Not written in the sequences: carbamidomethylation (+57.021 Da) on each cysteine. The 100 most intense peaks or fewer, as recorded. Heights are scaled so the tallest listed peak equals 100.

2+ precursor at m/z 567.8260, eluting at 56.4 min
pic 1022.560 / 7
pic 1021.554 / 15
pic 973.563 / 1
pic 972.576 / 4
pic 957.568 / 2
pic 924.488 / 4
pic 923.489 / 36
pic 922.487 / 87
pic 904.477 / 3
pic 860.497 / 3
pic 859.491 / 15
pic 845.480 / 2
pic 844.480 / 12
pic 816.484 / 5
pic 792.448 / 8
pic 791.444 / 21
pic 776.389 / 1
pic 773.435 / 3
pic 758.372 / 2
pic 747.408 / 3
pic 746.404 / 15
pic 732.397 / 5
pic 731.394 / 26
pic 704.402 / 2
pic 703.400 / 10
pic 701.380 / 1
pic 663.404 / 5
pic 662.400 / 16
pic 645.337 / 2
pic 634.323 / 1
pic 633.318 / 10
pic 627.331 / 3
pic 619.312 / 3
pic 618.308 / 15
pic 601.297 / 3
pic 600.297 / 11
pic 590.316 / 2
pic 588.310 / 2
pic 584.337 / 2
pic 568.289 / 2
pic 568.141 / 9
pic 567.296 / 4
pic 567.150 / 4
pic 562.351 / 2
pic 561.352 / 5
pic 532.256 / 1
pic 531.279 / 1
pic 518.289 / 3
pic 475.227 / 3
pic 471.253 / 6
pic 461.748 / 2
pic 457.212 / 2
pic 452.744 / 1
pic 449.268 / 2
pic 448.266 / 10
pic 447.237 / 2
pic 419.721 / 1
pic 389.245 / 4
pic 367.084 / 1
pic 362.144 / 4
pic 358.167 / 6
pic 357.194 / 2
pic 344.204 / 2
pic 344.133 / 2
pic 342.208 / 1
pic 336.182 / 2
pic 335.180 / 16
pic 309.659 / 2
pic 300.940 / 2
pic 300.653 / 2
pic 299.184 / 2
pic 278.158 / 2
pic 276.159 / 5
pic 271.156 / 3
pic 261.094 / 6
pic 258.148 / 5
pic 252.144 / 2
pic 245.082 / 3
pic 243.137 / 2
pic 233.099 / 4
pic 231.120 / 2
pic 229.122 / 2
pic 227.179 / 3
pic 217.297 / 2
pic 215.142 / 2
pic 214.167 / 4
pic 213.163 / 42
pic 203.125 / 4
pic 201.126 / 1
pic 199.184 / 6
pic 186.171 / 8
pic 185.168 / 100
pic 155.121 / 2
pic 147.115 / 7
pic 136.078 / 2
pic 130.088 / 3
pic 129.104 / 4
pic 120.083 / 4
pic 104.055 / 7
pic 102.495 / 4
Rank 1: IVMETLLGMK
How sure: firm
Theoretical neutral mass: 1133.6188 Da | Precursor mass error: +16.4 ppm | Intensity explained: 64% | Backbone bonds with an ion: 9 of 9 | Observed mass: 1133.637 Da | Residues the ladder does not order: none
Ion assignments: a2 (185.168); y8 (922.487); b2 (213.163); y8 isotope (923.489); y7 (791.444); y6 (662.400); y3 (335.180); y9 (1021.554); y4 (448.266); a2 isotope (186.171); y7 isotope (792.448); imm M (104.055); y1 (147.115); y9 isotope (1022.560); int(LL-CO) (199.184); int(ME) (261.094); y5 (561.352); y6 isotope (663.404); y1-H2O (129.104); int(VM-CO) (203.125); int(MET) (362.144); b2 isotope (214.167); y8 2nd isotope (924.488); int(ME-CO) (233.099); y7-H2O (773.435); int(METL) (475.227); int(LL) (227.179); y1-NH3 (130.088); y8-H2O (904.477); y8^2+ (461.748); y3 isotope (336.182); b3 (344.204); y2 (278.158); int(VM) (231.120); y4 isotope (449.268); int(TL) (215.142); y5 isotope (562.351); int(MET-H2O) (344.133); y8-H2O^2+ (452.744)
Probable co-eluting peptide: RNPYSIILLDEIEK, 3+, precursor 568.33. Ions: b2 (271.156); y2 (276.159); y3 (389.245); y4 (518.289); b4 (531.279); b5 (618.308); y5 (633.318); b6 (731.394); y6 (746.404); b7 (844.480); y7 (859.491); b8 (957.568); y8 (972.576)

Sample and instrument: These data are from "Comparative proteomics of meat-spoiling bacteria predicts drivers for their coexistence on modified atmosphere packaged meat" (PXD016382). Conditions of this sample: material: bacterial cells; medium: meat simulation medium; time: exponential growth phase. The digestion used trypsin. Precursors were fragmented using HCD; instrument: Q Exactive HF-X.